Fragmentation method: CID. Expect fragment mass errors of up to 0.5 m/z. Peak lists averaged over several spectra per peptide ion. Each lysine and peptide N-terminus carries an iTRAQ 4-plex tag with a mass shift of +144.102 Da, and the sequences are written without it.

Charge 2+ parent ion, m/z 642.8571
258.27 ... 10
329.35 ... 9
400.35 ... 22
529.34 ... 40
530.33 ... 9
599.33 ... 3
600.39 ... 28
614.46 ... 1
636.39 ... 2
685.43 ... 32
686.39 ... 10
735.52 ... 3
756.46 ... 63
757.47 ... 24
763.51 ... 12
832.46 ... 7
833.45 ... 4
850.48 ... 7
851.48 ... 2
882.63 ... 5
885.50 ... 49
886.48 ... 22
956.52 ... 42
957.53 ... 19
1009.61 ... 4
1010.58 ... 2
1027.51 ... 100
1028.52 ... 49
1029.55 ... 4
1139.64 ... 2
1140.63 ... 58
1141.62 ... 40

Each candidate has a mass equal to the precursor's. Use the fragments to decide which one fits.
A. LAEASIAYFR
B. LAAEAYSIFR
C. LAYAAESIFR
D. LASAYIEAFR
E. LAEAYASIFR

LAAEAYSIFR, labeled B.

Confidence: almost certain, 99%
Labelled peaks: 258.27 is b1, 329.35 is b2, 400.35 is b3, 529.34 is b4, 530.33 is b4 isotope, 600.39 is b5, 685.43 is y5, 686.39 is y5 isotope, 735.52 is a6, 756.46 is y6, 757.47 is y6 isotope, 763.51 is b6, 832.46 is b7-H2O, 833.45 is b7-H2O isotope, 850.48 is b7, 851.48 is b7 isotope, 885.50 is y7, 886.48 is y7 isotope, 956.52 is y8, 957.53 is y8 isotope, 1009.61 is y9-H2O, 1027.51 is y9, 1028.52 is y9 isotope